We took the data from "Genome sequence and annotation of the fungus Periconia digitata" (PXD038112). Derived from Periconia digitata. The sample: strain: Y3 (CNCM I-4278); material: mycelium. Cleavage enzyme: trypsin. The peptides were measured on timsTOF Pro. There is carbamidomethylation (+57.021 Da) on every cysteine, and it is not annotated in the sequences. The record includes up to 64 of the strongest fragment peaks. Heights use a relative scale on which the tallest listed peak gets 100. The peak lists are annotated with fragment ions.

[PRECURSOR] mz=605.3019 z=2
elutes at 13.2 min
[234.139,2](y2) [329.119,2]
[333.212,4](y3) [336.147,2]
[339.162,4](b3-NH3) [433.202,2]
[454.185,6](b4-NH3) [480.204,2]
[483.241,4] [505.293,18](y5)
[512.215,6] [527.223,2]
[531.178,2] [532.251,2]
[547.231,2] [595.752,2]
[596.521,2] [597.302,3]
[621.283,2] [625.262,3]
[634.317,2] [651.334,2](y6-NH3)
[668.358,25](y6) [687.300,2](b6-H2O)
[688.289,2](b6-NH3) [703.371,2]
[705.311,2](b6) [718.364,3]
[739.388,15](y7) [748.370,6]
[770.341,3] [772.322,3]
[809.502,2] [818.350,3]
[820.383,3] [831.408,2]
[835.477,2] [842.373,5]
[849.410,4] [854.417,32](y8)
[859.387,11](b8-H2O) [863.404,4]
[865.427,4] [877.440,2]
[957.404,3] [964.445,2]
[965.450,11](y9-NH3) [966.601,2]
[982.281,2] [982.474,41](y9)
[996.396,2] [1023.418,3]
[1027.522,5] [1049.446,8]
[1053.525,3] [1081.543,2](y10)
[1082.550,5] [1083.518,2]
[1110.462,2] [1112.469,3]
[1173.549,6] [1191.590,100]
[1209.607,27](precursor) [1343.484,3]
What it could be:
1. QVQDAYTAVSK | 0.99
Mods: none; Elemental formula: C52H84N14O19; Precursor mass error: -12.0 ppm; Bond coverage: 8 of 10; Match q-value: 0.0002; Taxon: Periconia digitata; Order taken from the database: T7-A8, S10-K11